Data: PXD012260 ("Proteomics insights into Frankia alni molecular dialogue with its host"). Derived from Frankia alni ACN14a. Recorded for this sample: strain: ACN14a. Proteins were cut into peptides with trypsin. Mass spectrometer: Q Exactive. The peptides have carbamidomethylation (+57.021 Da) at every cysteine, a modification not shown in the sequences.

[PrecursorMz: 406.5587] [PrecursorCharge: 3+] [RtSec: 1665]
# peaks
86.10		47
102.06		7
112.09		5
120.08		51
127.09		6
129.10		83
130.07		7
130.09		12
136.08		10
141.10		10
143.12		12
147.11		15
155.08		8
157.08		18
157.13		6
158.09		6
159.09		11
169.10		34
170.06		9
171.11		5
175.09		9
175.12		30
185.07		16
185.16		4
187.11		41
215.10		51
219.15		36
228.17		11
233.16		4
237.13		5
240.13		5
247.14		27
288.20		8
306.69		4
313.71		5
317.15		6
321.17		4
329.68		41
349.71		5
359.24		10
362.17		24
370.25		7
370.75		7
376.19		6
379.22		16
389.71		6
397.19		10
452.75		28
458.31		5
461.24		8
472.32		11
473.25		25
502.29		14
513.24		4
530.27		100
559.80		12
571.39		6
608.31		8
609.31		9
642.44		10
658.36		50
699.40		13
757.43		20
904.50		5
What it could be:
1) VDVFVKGPGSGR (confidence 0.99)
Modifications: none
Chemical formula: C54H88N16O16
Monoisotopic mass: 1216.6564 Da
Precursor mass error: -1.8 ppm
Matched intensity: 58%
Backbone bonds with an ion: 9 of 11
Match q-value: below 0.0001
Taxon: Frankia alni
Measured neutral mass: 1216.654 Da
Marked peaks: 112.09 (R-NH3 immonium) | 120.08 (F immonium) | 127.09 (internal GP-CO) | 155.08 (internal GP) | 158.09 (y1-NH3) | 175.12 (y1) | 187.11 (a2) | 215.10 (b2) | 219.15 (internal VF-CO) | 228.17 (internal VK) | 237.13 (y5 2+) | 247.14 (internal VF) | 321.17 (y7-NH3 2+) | 329.68 (y7 2+) | 362.17 (internal DVF) | 376.19 (y4) | 379.22 (y8 2+) | 452.75 (y9 2+) | 461.24 (b4) | 473.25 (y5) | 502.29 (y10 2+) | 513.24 (y6-NH3) | 530.27 (y6) | 559.80 (y11 2+) | 658.36 (y7) | 757.43 (y8) | 904.50 (y9)